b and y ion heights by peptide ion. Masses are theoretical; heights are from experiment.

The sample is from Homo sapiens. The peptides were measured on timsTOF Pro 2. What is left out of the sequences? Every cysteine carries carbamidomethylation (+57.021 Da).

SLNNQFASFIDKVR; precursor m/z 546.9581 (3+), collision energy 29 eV
315.17 (505) [b3]
389.23 (395) [y6++]
432.75 (560) [y7++]
468.27 (527) [y8++]
517.31 (999) [y4]
541.80 (318) [y9++]
630.39 (593) [y5]
662.85 (439) [y11++]
719.88 (274) [y12++]
777.46 (220) [y6]
864.49 (285) [y7]
935.53 (132) [y8]
1082.60 (230) [y9]
1210.66 (121) [y10]

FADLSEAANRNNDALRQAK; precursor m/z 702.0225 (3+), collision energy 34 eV
219.11 (280) [b2]
334.14 (999) [b3]
343.72 (114) [y6++]
346.21 (82) [y3]
447.22 (90) [b4]
502.31 (61) [y4]
534.26 (285) [b5]
538.26 (32) [b10++]
593.33 (224) [y10++]
595.28 (76) [b11++]
615.39 (125) [y5]
650.35 (175) [y11++]
663.30 (184) [b6]
685.87 (213) [y12++]
686.43 (137) [y6]
721.38 (475) [y13++]
785.91 (422) [y14++]
801.46 (227) [y7]
829.42 (516) [y15++]
879.93 (151) [b16++]
885.96 (166) [y16++]
915.50 (67) [y8]
943.48 (801) [y17++]
943.96 (585) [b17++]
979.00 (329) [y18++]
979.48 (61) [b18++]
1029.54 (131) [y9]

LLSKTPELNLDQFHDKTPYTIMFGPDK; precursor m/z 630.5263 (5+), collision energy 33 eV
262.14 (999) [y2]
359.19 (175) [y3]
563.28 (789) [y5]
694.32 (456) [y6]
699.36 (526) [y12++]
908.45 (193) [y8]
1077.02 (543) [y18++]
1168.57 (754) [y10]
1269.62 (666) [y11]

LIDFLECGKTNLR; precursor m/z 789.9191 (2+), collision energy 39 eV
227.18 (727) [b2]
288.20 (543) [y2]
342.20 (999) [b3]
489.27 (282) [b4]
503.29 (261) [y4]
631.39 (630) [y5]
688.41 (847) [y6]
731.40 (413) [b6]
848.44 (271) [y7]
948.45 (282) [b8]
977.48 (836) [y8]
1090.57 (510) [y9]
1177.59 (380) [b10]
1237.64 (119) [y10]
1291.64 (445) [b11]
1352.66 (293) [y11]

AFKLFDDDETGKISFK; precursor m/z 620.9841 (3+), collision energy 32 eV
311.70 (739) [y5++]
347.21 (671) [b3]
381.21 (342) [y3]
390.73 (561) [y7++]
455.26 (999) [y8++]
460.29 (999) [b4]
494.30 (561) [y4]
570.28 (370) [y10++]
607.36 (301) [b5]
622.39 (383) [y5]
627.80 (739) [y11++]
679.41 (329) [y6]
701.33 (287) [y12++]
722.39 (356) [b6]
757.87 (917) [y13++]
780.46 (917) [y7]
784.39 (479) [b14++]
821.92 (643) [y14++]
909.50 (424) [y8]
952.44 (370) [b8]
1024.53 (329) [y9]
1139.56 (465) [y10]
1254.58 (329) [y11]
1401.65 (315) [y12]

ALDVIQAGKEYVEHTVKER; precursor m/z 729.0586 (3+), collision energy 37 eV
300.16 (999) [b3]
304.16 (269) [y2]
385.22 (371) [y6++]
399.22 (138) [b4]
432.26 (126) [y3]
512.31 (365) [b5]
531.32 (60) [y4]
580.81 (138) [y9++]
632.37 (60) [y5]
640.37 (138) [b6]
645.33 (413) [y10++]
709.38 (233) [y11++]
737.89 (155) [y12++]
769.43 (60) [y6]
773.40 (84) [y13++]
777.40 (66) [b14++]
837.43 (293) [y14++]
877.46 (371) [b16++]
893.98 (144) [y15++]
898.47 (174) [y7]
943.51 (161) [y16++]
997.54 (60) [y8]
1001.02 (150) [y17++]
1160.61 (60) [y9]
1289.65 (275) [y10]

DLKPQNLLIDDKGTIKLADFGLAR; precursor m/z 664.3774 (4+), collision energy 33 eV
246.16 (604) [y2]
405.23 (851) [b7++]
416.26 (382) [y4]
431.74 (481) [y8++]
563.33 (555) [y5]
582.32 (259) [b5]
602.86 (555) [y11++]
631.37 (481) [y12++]
678.36 (999) [y6]
695.41 (296) [y13++]
696.37 (641) [b6]
697.39 (641) [b12++]
749.39 (579) [y7]
752.93 (321) [y14++]
776.42 (321) [b14++]
809.45 (123) [b7]
810.44 (382) [y15++]
862.48 (715) [y8]
866.98 (308) [y16++]
922.54 (123) [b8]
923.53 (123) [y17++]
990.57 (592) [y9]
1037.09 (506) [y19++]
1150.65 (333) [b10]
1265.67 (123) [b11]
1389.82 (284) [y13]
1450.79 (530) [b13]

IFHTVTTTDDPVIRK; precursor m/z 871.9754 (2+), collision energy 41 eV
261.16 (90) [b2]
303.21 (82) [y2]
398.22 (352) [b3]
499.27 (893) [b4]
598.33 (336) [b5]
612.42 (999) [y5]
699.38 (631) [b6]
727.45 (344) [y6]
842.47 (115) [y7]
943.52 (311) [y8]
1016.50 (205) [b9]
1044.57 (90) [y9]
1131.53 (295) [b10]
1145.62 (237) [y10]
1244.68 (401) [y11]
1345.73 (229) [y12]

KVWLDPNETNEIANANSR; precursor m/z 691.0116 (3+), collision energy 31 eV
373.20 (999) [y7++]
376.19 (367) [y3]
447.23 (382) [y4]
527.33 (309) [b4]
561.27 (970) [y5]
599.30 (367) [b10++]
632.31 (999) [y6]
642.36 (353) [b5]
663.82 (147) [b11++]
745.40 (764) [y7]
853.46 (191) [b7]
988.48 (411) [y9]
1089.53 (500) [y10]

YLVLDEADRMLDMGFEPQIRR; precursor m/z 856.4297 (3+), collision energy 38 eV
277.15 (269) [b2]
335.21 (365) [y5++]
376.22 (107) [b3]
399.73 (505) [y6++]
489.31 (258) [b4]
501.78 (569) [y8++]
567.30 (784) [y9++]
604.33 (311) [b5]
624.81 (290) [y10++]
669.42 (655) [y5]
681.35 (107) [y11++]
733.38 (258) [b6]
798.46 (107) [y6]
824.92 (999) [y13++]
919.44 (107) [b8]
945.53 (419) [y7]
1002.55 (537) [y8]
1039.99 (398) [y17++]
1096.53 (462) [y18++]
1133.59 (623) [y9]
1146.07 (473) [y19++]
1202.61 (419) [y20++]
1206.58 (344) [b10]
1434.69 (655) [b12]

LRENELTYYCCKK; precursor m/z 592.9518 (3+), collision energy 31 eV
257.14 (30) [b4++]
270.19 (14) [b2]
275.21 (51) [y2]
298.14 (28) [y4++]
321.66 (66) [b5++]
378.21 (35) [b6++]
379.67 (78) [y5++]
399.24 (97) [b3]
428.73 (91) [b7++]
435.24 (246) [y3]
461.20 (76) [y6++]
510.26 (44) [b8++]
511.73 (37) [y7++]
513.28 (221) [b4]
568.27 (8) [y8++]
595.27 (422) [y4]
642.32 (999) [b5]
755.40 (252) [b6]
758.33 (364) [y5]
815.87 (20) [b12++]
832.38 (28) [y12++]
856.45 (142) [b7]
921.40 (181) [y6]
1019.52 (65) [b8]
1022.44 (224) [y7]
1135.53 (23) [y8]
1182.58 (6) [b9]
1264.57 (17) [y9]
1342.61 (16) [b10]